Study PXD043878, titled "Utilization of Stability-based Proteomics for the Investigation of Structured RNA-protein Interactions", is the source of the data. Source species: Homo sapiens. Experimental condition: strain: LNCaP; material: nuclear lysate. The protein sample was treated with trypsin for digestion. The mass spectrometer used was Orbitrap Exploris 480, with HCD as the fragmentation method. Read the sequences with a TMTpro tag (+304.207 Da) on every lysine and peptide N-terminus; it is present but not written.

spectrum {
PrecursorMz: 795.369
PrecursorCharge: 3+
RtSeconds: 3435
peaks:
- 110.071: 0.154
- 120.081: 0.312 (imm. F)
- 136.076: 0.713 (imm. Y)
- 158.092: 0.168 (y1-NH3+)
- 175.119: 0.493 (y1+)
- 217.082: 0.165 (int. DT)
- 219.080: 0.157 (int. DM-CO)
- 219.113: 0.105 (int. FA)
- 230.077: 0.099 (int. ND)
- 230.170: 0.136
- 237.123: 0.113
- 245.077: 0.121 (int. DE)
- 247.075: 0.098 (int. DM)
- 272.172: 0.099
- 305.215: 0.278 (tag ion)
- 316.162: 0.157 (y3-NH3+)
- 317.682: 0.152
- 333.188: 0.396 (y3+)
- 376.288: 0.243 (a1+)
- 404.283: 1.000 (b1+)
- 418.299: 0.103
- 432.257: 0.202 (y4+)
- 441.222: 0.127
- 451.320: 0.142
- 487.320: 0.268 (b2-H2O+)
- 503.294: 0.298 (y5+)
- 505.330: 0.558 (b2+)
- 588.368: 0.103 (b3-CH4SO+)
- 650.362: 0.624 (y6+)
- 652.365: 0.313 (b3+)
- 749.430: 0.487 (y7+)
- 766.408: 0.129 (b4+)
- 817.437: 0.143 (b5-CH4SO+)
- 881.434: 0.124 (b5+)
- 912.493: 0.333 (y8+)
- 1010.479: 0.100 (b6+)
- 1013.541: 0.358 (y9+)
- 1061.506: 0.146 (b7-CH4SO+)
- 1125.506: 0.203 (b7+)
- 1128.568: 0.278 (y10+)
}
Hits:
* VTM[Oxidation]NDEDMDTYVFAVGTR (0.99)
Modifications: oxidation on M3
Share of listed intensity explained: 90%
Cleavages seen: 16 of 17
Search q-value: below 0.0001
Protein's organism: Homo sapiens
Measured neutral mass: 2383.085 Da